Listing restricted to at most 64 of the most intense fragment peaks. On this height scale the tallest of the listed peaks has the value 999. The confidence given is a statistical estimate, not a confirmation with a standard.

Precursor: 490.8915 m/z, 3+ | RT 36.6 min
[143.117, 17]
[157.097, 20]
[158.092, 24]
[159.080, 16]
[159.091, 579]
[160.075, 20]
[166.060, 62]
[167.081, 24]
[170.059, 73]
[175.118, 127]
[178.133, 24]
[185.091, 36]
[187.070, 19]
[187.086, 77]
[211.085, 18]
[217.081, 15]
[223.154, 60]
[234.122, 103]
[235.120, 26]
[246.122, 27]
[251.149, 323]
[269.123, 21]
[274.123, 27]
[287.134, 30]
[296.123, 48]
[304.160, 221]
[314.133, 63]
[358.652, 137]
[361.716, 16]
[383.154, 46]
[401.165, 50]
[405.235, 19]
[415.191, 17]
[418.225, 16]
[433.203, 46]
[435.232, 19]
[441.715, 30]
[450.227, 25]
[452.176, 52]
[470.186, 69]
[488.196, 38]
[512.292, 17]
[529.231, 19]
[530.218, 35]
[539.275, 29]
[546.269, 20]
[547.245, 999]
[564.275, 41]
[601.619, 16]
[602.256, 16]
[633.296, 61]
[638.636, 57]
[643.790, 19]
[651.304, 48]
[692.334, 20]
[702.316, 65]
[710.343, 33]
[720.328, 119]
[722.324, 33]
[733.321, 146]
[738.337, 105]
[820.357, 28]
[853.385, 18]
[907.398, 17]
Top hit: LHPSESSWGGEER 99%
Molecular formula: C62H91N19O23
Calculated mass: 1469.6535 Da
Precursor mass error: -0.6 ppm
Protein match: Microtubule cross-linking factor 2 (MTCL2, O94964)
Location: 1643-1655
Precursor neutral mass: 1469.653 Da
Explained peaks: 157.097: internal PS-28, 158.092: y(1)-17, 159.091: immonium W, 167.081: internal PS-18, 175.118: y(1), 185.091: internal PS, 187.070: internal GE, 217.081: internal SE, 223.154: a(2), 235.120: internal HP, 251.149: b(2), 274.123: y(5)^2, 287.134: y(2)-17, 296.123: internal PSE-18, 304.160: y(2), 314.133: internal PSE, 358.652: y(6)-17^2, 401.165: internal PSES, 415.191: y(3)-18, 433.203: y(3), 435.232: b(4), 488.196: internal PSESS, 529.231: y(5)-18, 530.218: y(5)-17, 546.269: b(5)-18, 547.245: y(5), 564.275: b(5), 633.296: b(6)-18, 651.304: b(6), 710.343: a(7), 720.328: b(7)-18, 733.321: y(6), 738.337: b(7), 820.357: y(7), 907.398: y(8)

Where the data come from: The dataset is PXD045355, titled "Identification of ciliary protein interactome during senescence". The specimen is from Homo sapiens. Sample details: strain: RPTEC/TERT1; material: renal proximal tubular epithelial cells; genotype: APEX2 only; extract: streptavidin enrichment of biotinylated proteins. Proteins were cut into peptides with trypsin. These spectra were measured on Q Exactive.